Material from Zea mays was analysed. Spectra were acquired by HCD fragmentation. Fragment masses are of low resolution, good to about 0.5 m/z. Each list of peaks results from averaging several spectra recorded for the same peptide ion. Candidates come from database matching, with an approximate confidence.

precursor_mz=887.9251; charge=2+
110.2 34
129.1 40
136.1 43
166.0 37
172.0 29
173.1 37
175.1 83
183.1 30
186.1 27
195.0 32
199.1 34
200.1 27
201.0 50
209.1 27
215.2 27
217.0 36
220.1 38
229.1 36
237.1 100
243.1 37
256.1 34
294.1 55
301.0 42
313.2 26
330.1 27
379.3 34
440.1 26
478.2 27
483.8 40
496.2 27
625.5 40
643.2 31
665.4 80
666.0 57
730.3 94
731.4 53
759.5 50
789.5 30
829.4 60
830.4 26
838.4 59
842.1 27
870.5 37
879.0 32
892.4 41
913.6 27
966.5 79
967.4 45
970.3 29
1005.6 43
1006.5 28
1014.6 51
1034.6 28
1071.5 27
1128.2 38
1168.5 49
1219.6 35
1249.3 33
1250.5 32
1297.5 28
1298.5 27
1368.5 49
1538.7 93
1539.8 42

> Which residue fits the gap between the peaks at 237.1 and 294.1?
The match is glycine (G): gap 57.0, residue mass 57.0.

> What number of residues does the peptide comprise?
Peptide length = 15 residues.

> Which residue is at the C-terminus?
Arginine (R).

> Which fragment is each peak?
- b2, 237.1
- y13, 1538.7
- y1, 175.1
- y14 2+, 838.4
- b3, 294.1
- y11, 1368.5
- y9, 1168.5
- Imm-Y, 136.1
- y8, 1005.6
- y13 isotope, 1539.8
- y7, 892.4
- Imm-H, 110.2
- prec-H2O 2+, 879.0
- y10, 1297.5
- y8 isotope, 1006.5
- a2, 209.1
- y10 isotope, 1298.5
- b5, 478.2

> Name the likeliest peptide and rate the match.
VHGLAEYIAQEEMER
Estimated confidence: 0.99

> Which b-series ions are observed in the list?
b2, b3 and b5.

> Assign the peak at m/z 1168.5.
The peak at m/z 1168.5 is y9: the last 9 residues (YIAQEEMER), charge 1+.

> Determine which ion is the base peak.
m/z 237.1 represents b2, namely the first 2 residues (VH), charge 1+.

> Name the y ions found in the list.
y1, y7, y8, y9, y10, y11, y13 and y14.